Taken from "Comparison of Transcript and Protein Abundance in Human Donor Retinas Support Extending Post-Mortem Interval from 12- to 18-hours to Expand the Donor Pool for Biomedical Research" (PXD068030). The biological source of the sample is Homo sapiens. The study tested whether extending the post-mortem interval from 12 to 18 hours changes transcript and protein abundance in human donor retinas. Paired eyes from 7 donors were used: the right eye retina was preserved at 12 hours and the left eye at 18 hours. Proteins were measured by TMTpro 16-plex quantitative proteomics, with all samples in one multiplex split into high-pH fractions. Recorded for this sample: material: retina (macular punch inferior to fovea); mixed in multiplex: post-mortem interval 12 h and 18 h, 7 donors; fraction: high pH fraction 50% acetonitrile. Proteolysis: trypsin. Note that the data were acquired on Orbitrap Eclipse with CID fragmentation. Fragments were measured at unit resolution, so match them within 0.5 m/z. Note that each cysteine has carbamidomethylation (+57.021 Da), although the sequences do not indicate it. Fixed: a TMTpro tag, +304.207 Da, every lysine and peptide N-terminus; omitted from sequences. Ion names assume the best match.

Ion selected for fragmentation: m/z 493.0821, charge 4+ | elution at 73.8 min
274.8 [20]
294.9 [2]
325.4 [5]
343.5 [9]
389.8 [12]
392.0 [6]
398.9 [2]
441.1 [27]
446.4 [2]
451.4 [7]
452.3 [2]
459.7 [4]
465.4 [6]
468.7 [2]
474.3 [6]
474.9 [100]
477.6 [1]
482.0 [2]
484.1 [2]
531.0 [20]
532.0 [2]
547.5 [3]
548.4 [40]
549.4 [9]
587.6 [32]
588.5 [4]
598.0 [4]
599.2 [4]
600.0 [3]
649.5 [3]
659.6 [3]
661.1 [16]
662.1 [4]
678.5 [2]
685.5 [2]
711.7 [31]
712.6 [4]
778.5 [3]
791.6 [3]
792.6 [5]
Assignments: 451.4 -> y1 +K; 548.4 -> y2 +P; 274.8 -> y2^2; 649.5 -> y3 +T; 531.0 -> b4^2; 587.6 -> b5^2 +I; 661.1 -> b6^2 +F; 711.7 -> b7^2 +T; 389.8 -> y4-H2O^2; 452.3 -> y1 iso1; 549.4 -> y2 iso1
Proposed sequence: KPLIIFTPK
Certainty: high
Modifications: only the fixed ones
Formula: C77[13C]21H164N14[15N]6O20
Monoisotopic mass: 1968.2957 Da
Precursor mass error: +1.8 ppm
Share of listed intensity explained: 47%
Bonds covered: 5 of 8
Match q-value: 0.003